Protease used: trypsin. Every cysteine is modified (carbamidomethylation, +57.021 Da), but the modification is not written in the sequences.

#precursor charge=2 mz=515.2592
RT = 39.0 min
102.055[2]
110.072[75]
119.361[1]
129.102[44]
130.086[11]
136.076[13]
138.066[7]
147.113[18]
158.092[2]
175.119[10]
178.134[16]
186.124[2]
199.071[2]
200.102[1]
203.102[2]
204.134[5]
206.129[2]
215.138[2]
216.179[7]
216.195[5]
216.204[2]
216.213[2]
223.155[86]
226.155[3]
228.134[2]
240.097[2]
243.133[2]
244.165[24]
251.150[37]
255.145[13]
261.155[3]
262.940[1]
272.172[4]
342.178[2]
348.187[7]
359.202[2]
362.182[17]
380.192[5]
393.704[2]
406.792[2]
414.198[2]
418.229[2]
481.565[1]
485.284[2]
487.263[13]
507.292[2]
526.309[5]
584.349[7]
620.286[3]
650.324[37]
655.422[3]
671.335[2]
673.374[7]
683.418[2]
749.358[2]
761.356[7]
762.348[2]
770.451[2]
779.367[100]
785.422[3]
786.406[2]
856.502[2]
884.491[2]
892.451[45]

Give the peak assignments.
  175.12 y1
  272.17 y2
  359.20 y3
  487.26 y5
  650.32 y6
  779.37 y7
  892.45 y8
  251.15 b2
  380.19 b3
  158.09 y1-17
  255.15 y2-17
  342.18 y3-17
  761.36 y7-18
  762.35 y7-17
  362.18 b3-18
  223.16 a2
  215.14 IE-28 internal
  243.13 IE internal
  102.06 immonium E
  110.07 immonium H
  136.08 immonium Y

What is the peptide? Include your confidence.
HIEYGASPR
How sure: 99%
Runners-up: none found

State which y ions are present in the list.
y1, y2, y3, y5, y6, y7 and y8.

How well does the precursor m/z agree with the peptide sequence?
The calculated m/z comes out at 515.2592, for an error of -0.1 ppm.

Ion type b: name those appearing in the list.
b2 and b3.

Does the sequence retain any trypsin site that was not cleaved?
No site was missed.